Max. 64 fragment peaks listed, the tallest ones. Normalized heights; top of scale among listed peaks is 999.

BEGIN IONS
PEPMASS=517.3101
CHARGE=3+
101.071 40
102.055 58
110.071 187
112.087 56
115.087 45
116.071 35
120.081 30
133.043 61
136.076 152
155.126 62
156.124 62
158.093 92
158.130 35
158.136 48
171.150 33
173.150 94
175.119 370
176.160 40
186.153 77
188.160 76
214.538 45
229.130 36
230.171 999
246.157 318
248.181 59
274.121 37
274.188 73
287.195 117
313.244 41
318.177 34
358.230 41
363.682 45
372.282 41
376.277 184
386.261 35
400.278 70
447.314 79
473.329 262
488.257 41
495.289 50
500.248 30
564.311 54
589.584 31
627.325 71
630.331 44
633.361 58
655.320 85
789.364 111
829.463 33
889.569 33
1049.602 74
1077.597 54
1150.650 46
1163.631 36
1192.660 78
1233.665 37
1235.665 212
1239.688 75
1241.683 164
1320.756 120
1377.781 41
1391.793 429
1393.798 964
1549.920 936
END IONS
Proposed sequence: (tmt)-GLC(cam)K(tmt)C(cam)PK(tmt), probability 0.90
Elemental formula: C59[13C]12H123N14[15N]3O16S2
Calculated monoisotopic mass: 1548.9089 Da
Error: -0.3 ppm
Explained intensity: 36%
Source protein: Zinc finger protein-like 1 (ZFPL1, O95159)
Peak identities: 133.043: imm. C(cam), 230.171: cleaved tag, 287.195: b1, 372.282: a2, 376.277: y1, 400.278: b2, 473.329: y2, 633.361: y3, 1049.602: a5, 1077.597: b5, 1150.650: y5, 1549.920: parent

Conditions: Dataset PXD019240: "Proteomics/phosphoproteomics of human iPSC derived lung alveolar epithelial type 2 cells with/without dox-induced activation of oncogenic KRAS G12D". Sample from Homo sapiens. Conditions of this sample: strain: iPSC line with NKX2-1 GFP and SFTPC tdTomato reporters; material: iPSC-derived alveolar epithelial type 2 cells; genotype: doxycycline-inducible KRAS G12D in AAVS1; extract: whole proteome; tmt mix: doxycycline vs vehicle. Digestion was done with trypsin. Instrument = Q Exactive HF-X. Charge deconvolution was applied to those fragments whose charge was readable.